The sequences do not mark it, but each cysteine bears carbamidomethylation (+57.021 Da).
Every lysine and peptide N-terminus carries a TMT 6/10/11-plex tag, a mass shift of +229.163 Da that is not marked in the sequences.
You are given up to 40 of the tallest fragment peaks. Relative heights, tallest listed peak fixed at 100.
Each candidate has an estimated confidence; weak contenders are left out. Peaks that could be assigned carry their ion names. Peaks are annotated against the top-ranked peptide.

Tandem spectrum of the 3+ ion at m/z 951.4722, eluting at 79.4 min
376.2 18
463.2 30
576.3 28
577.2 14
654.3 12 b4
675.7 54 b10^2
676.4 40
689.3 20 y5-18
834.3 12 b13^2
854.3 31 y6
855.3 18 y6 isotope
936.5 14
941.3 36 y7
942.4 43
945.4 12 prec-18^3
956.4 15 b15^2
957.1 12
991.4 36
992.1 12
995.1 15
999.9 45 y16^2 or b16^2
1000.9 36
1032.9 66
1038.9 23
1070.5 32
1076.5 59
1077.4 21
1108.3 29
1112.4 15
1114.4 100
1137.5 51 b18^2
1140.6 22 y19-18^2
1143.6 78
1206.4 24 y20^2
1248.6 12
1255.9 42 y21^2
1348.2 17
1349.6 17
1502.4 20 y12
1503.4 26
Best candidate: IVIVAEQRPDSTEEDSFQWMSR
Match confidence: probable, 90%
Monoisotopic mass: 2851.4013 Da
Explained intensity: 34%
Bonds covered: 8 of 21
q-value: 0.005
Protein: Disco interacting protein 2 homolog C (Dip2c, E9PWR4)
Protein positions: 841-862
Organism: Mus musculus

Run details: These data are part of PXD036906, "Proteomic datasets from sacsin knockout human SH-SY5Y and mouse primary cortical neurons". In terms of species, the sample is from Mus musculus. Cleavage enzyme: trypsin. The spectra were recorded with CID fragmentation. Fragment tolerance: 0.5 m/z.